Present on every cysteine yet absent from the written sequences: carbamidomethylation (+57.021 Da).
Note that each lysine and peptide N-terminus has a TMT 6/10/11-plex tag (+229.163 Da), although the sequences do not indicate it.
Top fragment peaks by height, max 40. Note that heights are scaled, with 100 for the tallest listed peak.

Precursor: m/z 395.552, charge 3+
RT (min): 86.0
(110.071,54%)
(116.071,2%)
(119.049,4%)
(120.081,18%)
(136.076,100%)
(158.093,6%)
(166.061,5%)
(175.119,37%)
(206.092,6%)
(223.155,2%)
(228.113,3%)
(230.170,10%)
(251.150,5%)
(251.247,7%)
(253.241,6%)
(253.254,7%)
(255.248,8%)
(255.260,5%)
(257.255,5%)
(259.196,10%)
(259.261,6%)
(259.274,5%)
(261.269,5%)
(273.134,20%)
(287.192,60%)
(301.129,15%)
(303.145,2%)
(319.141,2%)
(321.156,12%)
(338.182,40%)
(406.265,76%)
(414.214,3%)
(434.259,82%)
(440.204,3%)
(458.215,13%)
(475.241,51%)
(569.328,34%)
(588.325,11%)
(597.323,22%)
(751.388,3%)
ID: GFYIHYR
Reliability: near certain, 99%
Lower-ranked matches: n/a
PTMs: only the fixed ones
Calculated monoisotopic mass: 1183.6341 Da
Cleavages seen: 6 of 6
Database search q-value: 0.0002
From protein: Uncharacterized protein (MGAL_10B022346, A0A8B6ETT5)
Organism: Mytilus galloprovincialis
Neutral mass: 1183.634 Da
Matched peaks: imm. H (110.07), imm. F (120.08), imm. Y (136.08), y1-NH3 (158.09), y1 (175.12), int(IH-CO) (223.16), tag ion (230.17), int(IH) (251.15), a1 (259.20), int(HY-CO) (273.13), b1 (287.19), int(HY) (301.13), y2-NH3 (321.16), y2 (338.18), a2 (406.27), int(YIH) (414.21), b2 (434.26), y3-NH3 (458.22), y3 (475.24), a3 (569.33), y4 (588.33), b3 (597.32), y5 (751.39)

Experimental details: The sample material stems from Mytilus galloprovincialis. Proteins were subjected to digestion with trypsin. The spectra were recorded on LTQ Orbitrap Elite.